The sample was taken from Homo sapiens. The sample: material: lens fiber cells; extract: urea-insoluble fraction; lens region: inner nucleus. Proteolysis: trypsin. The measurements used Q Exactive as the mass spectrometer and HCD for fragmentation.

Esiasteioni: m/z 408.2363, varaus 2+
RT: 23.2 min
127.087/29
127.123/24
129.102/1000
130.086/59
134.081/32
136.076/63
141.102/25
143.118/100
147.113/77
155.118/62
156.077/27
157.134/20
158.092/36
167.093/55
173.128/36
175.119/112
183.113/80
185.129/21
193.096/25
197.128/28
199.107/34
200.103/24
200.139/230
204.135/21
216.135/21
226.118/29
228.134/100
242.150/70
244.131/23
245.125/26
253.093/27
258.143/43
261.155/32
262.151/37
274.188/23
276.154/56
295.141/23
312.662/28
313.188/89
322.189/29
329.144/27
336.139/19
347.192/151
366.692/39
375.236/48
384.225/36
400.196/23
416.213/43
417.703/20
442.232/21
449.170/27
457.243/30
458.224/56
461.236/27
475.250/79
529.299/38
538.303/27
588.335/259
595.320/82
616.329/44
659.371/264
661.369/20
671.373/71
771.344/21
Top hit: [+57.0215]-VALQAEK
Probability: 90%
Formula: C35H62N10O12; Theoretical neutral mass: 814.4549 Da; Error: +3.9 ppm
Peaks accounted for:
| m/z | ion |
|---|---|
| 129.10 | a1+ |
| 130.09 | y1-NH3+ |
| 147.11 | y1+ |
| 157.13 | int AL-CO |
| 185.13 | int AL |
| 200.10 | int QA |
| 200.14 | a2+ |
| 228.13 | b2+ |
| 242.15 | int LQ |
| 258.14 | y2-H2O+ |
| 276.15 | y2+ |
| 313.19 | int ALQ |
| 329.14 | int QAE |
| 347.19 | y3+ |
| 384.23 | int ALQA |
| 442.23 | int LQAE |
| 457.24 | y4-H2O+ |
| 458.22 | y4-NH3+ |
| 475.25 | y4+ |
| 588.34 | y5+ |
| 659.37 | y6+ |